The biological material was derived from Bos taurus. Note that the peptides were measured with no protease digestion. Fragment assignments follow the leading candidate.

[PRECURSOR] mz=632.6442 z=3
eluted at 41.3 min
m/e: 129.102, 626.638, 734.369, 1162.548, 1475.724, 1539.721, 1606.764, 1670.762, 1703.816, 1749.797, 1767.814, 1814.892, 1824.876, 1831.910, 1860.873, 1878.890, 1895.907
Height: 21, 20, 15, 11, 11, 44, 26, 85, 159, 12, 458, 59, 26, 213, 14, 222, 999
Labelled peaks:
734.369 → y6
1539.721 → y13
1670.762 → y14
1767.814 → y15
1162.548 → b10
1475.724 → y13-CH4SO
1606.764 → y14-CH4SO
1703.816 → y15-CH4SO
1749.797 → y15-H2O
626.638 → prec-H2O+++
1895.907 → prec
Interpretation: KPMSQMRMATPM[Oxidation]LMRA
Assignment confidence: 55%
Other contenders: KPMSQMRMATPMLM[Oxidation]RA [35%]
The peaks do not settle the modification site.
Measured neutral mass: 1894.911 Da